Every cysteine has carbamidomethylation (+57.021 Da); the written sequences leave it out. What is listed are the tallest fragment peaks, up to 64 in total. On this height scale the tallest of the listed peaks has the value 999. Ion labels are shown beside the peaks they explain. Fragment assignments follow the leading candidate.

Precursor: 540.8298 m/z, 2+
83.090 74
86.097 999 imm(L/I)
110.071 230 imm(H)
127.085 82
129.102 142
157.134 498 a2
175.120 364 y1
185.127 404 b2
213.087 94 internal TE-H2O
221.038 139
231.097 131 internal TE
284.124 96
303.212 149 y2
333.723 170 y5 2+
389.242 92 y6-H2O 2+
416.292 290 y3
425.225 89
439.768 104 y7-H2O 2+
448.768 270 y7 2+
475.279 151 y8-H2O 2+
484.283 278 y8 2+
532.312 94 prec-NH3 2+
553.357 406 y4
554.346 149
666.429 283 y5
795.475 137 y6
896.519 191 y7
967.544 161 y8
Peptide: IATELHLKR, 99%
Elemental formula: C48H85N15O13
Precursor error: -0.1 ppm
Protein match: Lysine--tRNA ligase (lysS, Q04LI2)
Precursor neutral mass: 1079.645 Da
Order taken from the database: none

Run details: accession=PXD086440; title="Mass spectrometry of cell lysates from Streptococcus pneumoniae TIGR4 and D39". The study covers Streptococcus pneumoniae TIGR4 and Streptococcus pneumoniae D39. Conditions of this sample: strain: D39; genotype: wild type; material: cell lysate; extract: size-exclusion fractions 4-5, >10 kDa, SDS-PAGE band. The sample was digested using trypsin. Mass spectrometer: Q Exactive HF.